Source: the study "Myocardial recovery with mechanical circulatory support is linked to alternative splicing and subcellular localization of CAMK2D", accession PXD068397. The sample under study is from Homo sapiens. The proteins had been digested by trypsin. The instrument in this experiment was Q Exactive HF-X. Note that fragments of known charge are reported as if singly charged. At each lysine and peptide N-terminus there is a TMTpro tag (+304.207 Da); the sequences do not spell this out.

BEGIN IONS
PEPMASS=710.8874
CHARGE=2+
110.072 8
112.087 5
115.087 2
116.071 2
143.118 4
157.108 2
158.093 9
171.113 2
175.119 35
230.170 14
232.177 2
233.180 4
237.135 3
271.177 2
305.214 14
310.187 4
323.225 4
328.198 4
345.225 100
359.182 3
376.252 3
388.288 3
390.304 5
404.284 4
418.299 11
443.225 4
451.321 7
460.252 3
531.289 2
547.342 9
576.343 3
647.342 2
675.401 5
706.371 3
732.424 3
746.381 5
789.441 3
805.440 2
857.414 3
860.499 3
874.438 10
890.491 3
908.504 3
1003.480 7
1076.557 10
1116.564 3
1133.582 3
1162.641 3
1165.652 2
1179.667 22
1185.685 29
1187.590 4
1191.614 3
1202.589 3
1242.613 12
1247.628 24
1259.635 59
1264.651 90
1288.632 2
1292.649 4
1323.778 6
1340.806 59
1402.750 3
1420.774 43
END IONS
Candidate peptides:
1. LEQGGTADGLR	99%
Chemical formula: C53[13C]7H102N16[15N]2O21
Bonds covered: 10 of 10
Protein: U4/U6.U5 tri-snRNP-associated protein 1 (SART1, O43290)
Residues: 351-361
Species: Homo sapiens
Measured neutral mass: 1419.760 Da
Assignments:
ion	m/z
immonium R-NH3	112.087
y1-H2O+	157.108
y1-NH3+	158.093
y1+	175.119
y2-NH3+	271.177
cleaved tag	305.214
y3-NH3+	328.198
y3+	345.225
a1+	390.304
b1+	418.299
y4-NH3+	443.225
y4+	460.252
y5+	531.289
b2+	547.342
b3+	675.401
b4+	732.424
y8+	746.381
b5+	789.441
y9-NH3+	857.414
y9+	874.438
b6+	890.491
y10+	1003.480
b8+	1076.557
b9+	1133.582
parent+	1420.774